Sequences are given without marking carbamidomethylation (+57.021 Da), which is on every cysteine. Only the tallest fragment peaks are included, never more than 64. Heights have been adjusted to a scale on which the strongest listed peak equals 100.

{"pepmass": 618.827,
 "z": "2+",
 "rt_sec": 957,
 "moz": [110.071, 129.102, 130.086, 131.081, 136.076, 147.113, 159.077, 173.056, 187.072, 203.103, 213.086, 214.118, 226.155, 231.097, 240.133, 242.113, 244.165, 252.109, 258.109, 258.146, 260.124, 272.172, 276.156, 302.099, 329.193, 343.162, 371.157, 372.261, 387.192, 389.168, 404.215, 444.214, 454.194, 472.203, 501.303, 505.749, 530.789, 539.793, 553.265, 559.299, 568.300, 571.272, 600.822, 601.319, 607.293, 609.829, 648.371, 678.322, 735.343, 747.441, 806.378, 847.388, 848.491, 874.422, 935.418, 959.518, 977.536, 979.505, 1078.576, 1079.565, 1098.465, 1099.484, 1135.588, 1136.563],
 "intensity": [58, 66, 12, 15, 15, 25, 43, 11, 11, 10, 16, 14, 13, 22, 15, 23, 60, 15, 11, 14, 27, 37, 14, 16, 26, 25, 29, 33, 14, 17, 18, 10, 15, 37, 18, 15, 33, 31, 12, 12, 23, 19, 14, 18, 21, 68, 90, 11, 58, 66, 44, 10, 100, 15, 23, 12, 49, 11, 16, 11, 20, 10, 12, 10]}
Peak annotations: y1-H2O = 129.102; y1-NH3 = 130.086; a2 = 131.081; y1 = 147.113; b2 = 159.077; internal-TE-CO = 203.103; internal-TE-H2O = 213.086; y2-H2O = 226.155; internal-TE = 231.097; internal-EK-H2O = 240.133; b3-H2O = 242.113; y2 = 244.165; internal-EK = 258.146; b3 = 260.124; b4-H2O = 371.157; y3 = 372.261; b4 = 389.168; b5-H2O = 472.203; y4 = 501.303; y9-H2O 2+ = 530.789; y9 2+ = 539.793; y10-H2O 2+ = 559.299; y10 2+ = 568.300; b6-H2O = 571.272; p-H2O 2+ = 609.829; y5 = 648.371; y6 = 747.441; b8-H2O = 847.388; y7 = 848.491; y8-H2O = 959.518; y8 = 977.536; y9 = 1078.576; y10 = 1135.588
Candidates: {"TGTETVFEKPK": 0.99}
Theoretical neutral mass: 1235.6398 Da
Explained intensity: 63%
Backbone bonds with an ion: 10 of 10
Precursor neutral mass: 1235.639 Da
Residues the ladder does not order: none
Probably mixed in: DGEEAGAYDGPR (2+), giving b2 = 173.056; y2 = 272.172; b3 = 302.099; y3 = 329.193; y6 = 678.322; y7 = 735.343; y8 = 806.378; y9 = 935.418

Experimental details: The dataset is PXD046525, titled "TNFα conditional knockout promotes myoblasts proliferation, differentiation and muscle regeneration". Sampled organism(s): Mus musculus. Nuclear/cytoplasmic protein kit extraction, sonication, acetone precipitation, trypsin digestion, DTT/IAA; nanoLC (EASY-nLC 1200, 25 cm C18, 90 min gradient) on Orbitrap Exploris 480 with FAIMS (-45/-65 V), DDA top-25 HCD. Recorded for this sample: material: primary myoblasts; genotype: floxed control (Tnf flox); time: 2 days differentiation; extract: cytoplasmic protein fraction. The peptides result from digestion with trypsin. Acquisition details: instrument Orbitrap Exploris 480, fragmentation HCD.